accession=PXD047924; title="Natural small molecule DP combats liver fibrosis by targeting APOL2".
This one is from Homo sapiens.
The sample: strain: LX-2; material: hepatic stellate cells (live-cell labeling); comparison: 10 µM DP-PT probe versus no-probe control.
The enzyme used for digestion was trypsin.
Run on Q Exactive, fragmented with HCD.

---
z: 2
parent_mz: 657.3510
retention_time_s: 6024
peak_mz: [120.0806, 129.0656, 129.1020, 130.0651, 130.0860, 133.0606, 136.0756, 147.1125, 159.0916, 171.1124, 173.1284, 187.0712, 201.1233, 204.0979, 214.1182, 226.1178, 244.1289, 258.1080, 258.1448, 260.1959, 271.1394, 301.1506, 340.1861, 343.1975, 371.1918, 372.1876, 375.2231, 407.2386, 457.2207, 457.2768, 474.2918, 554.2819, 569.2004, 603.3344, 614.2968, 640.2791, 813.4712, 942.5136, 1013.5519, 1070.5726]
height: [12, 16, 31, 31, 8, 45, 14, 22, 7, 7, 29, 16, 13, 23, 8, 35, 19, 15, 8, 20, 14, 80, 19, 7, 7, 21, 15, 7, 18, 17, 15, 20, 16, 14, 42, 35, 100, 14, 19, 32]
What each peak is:
y1: 147.1125
y2: 260.1959
y3: 375.2231
y4: 474.2918
y5: 603.3344
y7: 813.4712
y7^2+: 407.2386
y8: 942.5136
y9: 1013.5519
y10: 1070.5726
b2: 244.1289
b3: 301.1506
b4: 372.1876
y1-18: 129.1020
y1-17: 130.0860
b2-18: 226.1178
int(GA): 129.0656
int(LG): 171.1124
int(GAE): 258.1080
int(EPL): 340.1861
int(LGAE): 371.1918
int(PLEVD): 554.2819
Plausible peptides: {"[Carbamyl]-SLGAEPLEVDLK": "fairly confident"}
Chemical formula: C57H96N14O21
Error: +0.0 ppm
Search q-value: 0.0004
Protein match: NAD(P) transhydrogenase, mitochondrial (NNT, Q13423)
Organism: Homo sapiens
Neutral mass: 1312.687 Da